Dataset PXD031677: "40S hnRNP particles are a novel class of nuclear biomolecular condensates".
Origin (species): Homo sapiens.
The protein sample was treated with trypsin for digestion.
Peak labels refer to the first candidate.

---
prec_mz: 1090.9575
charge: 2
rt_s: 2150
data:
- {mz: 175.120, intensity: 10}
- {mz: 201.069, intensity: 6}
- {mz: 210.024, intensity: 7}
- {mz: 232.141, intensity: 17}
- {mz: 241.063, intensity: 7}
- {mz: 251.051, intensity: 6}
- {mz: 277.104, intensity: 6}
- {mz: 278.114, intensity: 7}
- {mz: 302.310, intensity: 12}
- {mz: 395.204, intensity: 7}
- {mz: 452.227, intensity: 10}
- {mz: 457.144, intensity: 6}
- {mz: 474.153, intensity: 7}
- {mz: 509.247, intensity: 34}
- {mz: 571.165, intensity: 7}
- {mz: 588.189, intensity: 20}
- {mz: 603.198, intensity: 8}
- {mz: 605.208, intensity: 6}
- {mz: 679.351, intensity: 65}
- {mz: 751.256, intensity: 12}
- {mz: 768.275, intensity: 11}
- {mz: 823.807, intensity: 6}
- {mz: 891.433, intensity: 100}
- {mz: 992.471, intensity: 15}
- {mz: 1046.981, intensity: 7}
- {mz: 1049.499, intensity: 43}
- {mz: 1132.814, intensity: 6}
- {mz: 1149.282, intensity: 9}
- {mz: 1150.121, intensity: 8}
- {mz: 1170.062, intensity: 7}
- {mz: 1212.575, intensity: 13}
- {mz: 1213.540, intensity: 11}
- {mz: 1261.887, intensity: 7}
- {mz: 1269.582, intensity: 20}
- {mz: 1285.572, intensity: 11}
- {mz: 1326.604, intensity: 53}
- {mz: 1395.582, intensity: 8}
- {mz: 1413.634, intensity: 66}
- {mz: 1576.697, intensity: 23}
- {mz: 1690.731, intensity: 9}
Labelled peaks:
| m/z | ion |
|---|---|
| 175.120 | y1 |
| 232.141 | y2 |
| 395.204 | y3 |
| 452.227 | y4 |
| 509.247 | y5 |
| 679.351 | y7 |
| 891.433 | y9 |
| 992.471 | y10 |
| 1049.499 | y11 |
| 1212.575 | y12 |
| 1269.582 | y13 |
| 1326.604 | y14 |
| 1413.634 | y15 |
| 1576.697 | y16 |
| 1690.731 | y17 |
| 605.208 | b6 |
| 768.275 | b7 |
| 474.153 | b5-NH3 |
| 588.189 | b6-NH3 |
| 751.256 | b7-NH3 |
| 278.114 | internal NY |
Best match: MGMGNNYSGGYGTPDGLGGYGR, very high, 99%
Monoisotopic mass: 2179.9051 Da
Precursor mass error: -2.1 ppm
Intensity explained: 79%
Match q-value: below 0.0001
Source protein: Heterogeneous nuclear ribonucleoprotein H3 (HNRNPH3, P31942)
Protein's organism: Homo sapiens